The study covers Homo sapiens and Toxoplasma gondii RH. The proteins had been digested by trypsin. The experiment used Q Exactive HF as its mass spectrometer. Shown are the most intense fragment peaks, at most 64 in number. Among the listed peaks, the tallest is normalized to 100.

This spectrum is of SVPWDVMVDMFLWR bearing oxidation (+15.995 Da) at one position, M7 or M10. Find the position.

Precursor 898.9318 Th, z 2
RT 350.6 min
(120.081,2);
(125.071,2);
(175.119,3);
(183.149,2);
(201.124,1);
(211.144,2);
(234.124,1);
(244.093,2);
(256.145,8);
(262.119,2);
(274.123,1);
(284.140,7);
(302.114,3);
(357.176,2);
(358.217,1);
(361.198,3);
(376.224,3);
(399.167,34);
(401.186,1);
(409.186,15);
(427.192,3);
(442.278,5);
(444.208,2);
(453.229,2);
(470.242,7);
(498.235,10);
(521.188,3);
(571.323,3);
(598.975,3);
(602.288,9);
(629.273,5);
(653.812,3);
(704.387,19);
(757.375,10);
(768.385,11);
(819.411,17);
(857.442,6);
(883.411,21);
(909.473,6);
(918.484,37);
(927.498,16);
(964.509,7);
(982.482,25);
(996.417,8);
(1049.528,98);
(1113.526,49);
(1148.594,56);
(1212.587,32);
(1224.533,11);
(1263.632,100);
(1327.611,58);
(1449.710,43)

M10 accounts for y5 at 768.385, y6 at 883.411 and y7 at 982.482, which M7 cannot do. Site: M10. Peptide: SVPWDVMVDM(+15.99)FLWR.

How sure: secure, 99%
Marked peaks:
immonium F: 120.081
y1: 175.119
y2: 361.198
internal PWD: 399.167
b4: 470.242
internal VPWD: 498.235
internal PWDVM: 629.273
y5-CH4SO: 704.387
y5: 768.385
y6-CH4SO: 819.411
y6: 883.411
y7-CH4SO: 918.484
y7: 982.482
y8-CH4SO: 1049.528
y8: 1113.526
y9-CH4SO: 1148.594
y9: 1212.587
y10: 1327.611